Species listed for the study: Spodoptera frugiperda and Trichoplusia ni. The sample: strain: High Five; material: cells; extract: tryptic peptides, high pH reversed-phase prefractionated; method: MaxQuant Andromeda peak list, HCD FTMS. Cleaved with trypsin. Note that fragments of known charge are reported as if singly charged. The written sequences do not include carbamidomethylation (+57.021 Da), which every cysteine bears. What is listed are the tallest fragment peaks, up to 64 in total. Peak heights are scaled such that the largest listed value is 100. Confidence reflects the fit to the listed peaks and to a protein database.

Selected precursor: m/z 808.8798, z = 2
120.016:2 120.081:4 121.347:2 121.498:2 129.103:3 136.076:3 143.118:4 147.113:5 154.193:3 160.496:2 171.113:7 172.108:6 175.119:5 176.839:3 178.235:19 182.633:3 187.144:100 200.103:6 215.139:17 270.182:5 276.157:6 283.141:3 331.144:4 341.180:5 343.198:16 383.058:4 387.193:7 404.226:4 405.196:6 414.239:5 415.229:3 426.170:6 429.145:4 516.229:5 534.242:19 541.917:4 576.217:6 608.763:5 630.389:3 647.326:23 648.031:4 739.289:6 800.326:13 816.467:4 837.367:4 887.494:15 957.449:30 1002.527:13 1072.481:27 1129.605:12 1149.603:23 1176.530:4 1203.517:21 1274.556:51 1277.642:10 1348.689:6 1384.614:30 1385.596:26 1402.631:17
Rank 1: TIQAMDFYLEEEK
Posterior probability: 99%
Molecular formula: C72H109N15O25S
Theoretical neutral mass: 1615.7440 Da
Precursor error: +0.7 ppm
Share of listed intensity explained: 67%
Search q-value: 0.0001
Source protein: Centromere-associated protein E-like isoform X1 (LOC113505257, A0A7E5WSC0)
Position in protein: 734-746
Order not shown by the fragments: T1-I2, F7-Y8
Peaks accounted for: 187.144 is a2, 1274.556 is y10, 957.449 is y7, 1384.614 is y11-H2O, 1072.481 is y8, 1385.596 is y11-NH3, 647.326 is y5, 1203.517 is y9, 534.242 is y4, 1402.631 is y11, 215.139 is b2, 343.198 is b3, 387.193 is y3-H2O, 200.103 is internal QA, 172.108 is internal QA-CO, 405.196 is y3, 276.157 is y2, 147.113 is y1, 516.229 is y4-H2O, 414.239 is b4, 120.081 is Imm-F, 331.144 is internal QAM, 136.076 is Imm-Y, 129.103 is y1-H2O